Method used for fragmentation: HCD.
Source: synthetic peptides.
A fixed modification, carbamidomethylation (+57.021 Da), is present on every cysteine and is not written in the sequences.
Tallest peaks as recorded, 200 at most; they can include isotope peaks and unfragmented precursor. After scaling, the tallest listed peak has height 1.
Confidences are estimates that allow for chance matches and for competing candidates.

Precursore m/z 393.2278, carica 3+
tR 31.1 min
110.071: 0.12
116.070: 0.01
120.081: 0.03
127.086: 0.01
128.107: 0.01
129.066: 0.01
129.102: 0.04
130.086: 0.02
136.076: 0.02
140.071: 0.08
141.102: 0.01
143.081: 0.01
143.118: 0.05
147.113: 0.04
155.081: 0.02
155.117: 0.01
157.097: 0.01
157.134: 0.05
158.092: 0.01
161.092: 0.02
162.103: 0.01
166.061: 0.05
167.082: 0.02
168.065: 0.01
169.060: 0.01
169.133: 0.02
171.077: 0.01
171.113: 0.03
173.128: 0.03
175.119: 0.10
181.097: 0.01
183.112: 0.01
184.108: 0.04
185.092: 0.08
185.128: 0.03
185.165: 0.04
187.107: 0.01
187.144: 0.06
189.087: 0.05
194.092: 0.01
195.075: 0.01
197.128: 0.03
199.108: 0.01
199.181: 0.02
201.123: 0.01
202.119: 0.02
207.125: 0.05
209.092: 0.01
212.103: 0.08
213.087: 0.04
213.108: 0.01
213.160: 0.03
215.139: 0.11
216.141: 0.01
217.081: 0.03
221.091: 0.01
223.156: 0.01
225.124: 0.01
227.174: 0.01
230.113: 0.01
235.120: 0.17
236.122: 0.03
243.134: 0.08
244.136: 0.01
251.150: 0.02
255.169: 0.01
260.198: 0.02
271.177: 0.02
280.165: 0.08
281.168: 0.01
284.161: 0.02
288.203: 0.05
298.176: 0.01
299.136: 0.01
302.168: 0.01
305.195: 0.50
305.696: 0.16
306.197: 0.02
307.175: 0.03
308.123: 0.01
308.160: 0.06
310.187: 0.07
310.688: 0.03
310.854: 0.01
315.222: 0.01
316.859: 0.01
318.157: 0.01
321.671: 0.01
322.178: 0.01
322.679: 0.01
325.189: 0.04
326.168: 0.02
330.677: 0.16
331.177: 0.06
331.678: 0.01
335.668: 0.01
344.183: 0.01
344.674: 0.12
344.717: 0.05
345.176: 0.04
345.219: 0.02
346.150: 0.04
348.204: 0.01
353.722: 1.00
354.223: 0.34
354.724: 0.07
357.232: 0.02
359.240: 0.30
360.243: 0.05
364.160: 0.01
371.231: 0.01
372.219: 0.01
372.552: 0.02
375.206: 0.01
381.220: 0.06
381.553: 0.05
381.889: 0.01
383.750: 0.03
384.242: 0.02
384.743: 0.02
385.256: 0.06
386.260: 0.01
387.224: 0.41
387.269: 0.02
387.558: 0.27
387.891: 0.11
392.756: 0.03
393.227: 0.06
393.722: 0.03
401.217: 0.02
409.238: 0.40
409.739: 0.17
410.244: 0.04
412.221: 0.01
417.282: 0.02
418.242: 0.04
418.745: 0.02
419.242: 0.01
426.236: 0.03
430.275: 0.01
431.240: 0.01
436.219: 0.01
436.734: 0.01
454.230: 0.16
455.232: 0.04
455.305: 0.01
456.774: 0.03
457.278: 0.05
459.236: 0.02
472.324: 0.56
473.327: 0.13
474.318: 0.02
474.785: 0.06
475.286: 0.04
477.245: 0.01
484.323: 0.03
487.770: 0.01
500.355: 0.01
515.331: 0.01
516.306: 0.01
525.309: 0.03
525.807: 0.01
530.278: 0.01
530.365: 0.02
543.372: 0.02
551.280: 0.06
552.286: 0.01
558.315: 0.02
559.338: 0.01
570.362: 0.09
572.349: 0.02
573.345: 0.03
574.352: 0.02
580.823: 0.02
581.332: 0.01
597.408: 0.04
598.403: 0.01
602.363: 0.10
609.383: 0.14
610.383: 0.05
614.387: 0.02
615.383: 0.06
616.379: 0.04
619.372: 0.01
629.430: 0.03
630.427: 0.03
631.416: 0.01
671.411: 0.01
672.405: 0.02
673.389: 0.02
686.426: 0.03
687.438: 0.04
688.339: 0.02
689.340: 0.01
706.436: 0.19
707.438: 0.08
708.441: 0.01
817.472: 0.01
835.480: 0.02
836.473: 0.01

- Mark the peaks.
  [(110.071, "immonium H"), (157.134, "int. LA-CO"), (158.092, "y1-NH3"), (175.119, "y1"), (185.128, "int. LA"), (187.144, "int. TL-CO"), (197.128, "int. TL-H2O"), (202.119, "a2"), (207.125, "int. PH-CO"), (212.103, "b2-H2O"), (213.087, "b2-NH3"), (213.108, "b2-H2O isotope"), (215.139, "int. TL"), (216.141, "int. TL isotope"), (223.156, "int. HL-CO"), (225.124, "int. LE-H2O"), (230.113, "b2"), (235.120, "int. PH"), (236.122, "int. PH isotope"), (243.134, "int. LE"), (244.136, "int. LE isotope"), (251.150, "int. HL"), (271.177, "y2-NH3"), (288.203, "y2"), (305.195, "y5++"), (305.696, "y5++ isotope"), (306.197, "y5++ 2nd isotope"), (316.859, "y8+++"), (325.189, "b3-H2O"), (326.168, "b3-NH3"), (344.183, "int. TLE"), (344.674, "b6-H2O++"), (345.176, "b6-H2O++ isotope"), (346.150, "int. EPH-H2O"), (348.204, "int. PHL"), (353.722, "y6++"), (354.223, "y6++ isotope"), (354.724, "y6++ 2nd isotope"), (359.240, "y3"), (360.243, "y3 isotope"), (364.160, "int. EPH"), (387.224, "precursor-H2O+++"), (387.558, "precursor-H2O+++ isotope"), (387.891, "precursor-H2O+++ 2nd isotope"), (393.227, "precursor+++"), (401.217, "b7-H2O++"), (409.238, "y7-H2O++"), (409.739, "y7-H2O++ isotope"), (410.244, "y7-H2O++ 2nd isotope"), (418.242, "y7++"), (418.745, "y7++ isotope"), (419.242, "int. PHLA"), (436.734, "b8-H2O++"), (454.230, "b4-H2O"), (455.232, "b4-H2O isotope"), (472.324, "y4"), (473.327, "y4 isotope"), (474.785, "y8++"), (475.286, "y8++ isotope"), (477.245, "int. LEPH"), (516.306, "y9-H2O++"), (525.309, "y9++"), (525.807, "y9++ isotope"), (551.280, "b5-H2O"), (552.286, "b5-H2O isotope"), (609.383, "y5"), (610.383, "y5 isotope"), (688.339, "b6-H2O"), (689.340, "b6-H2O isotope"), (706.436, "y6"), (707.438, "y6 isotope"), (708.441, "y6 2nd isotope"), (817.472, "y7-H2O"), (835.480, "y7")]

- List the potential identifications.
  QTLEPHLALR 99%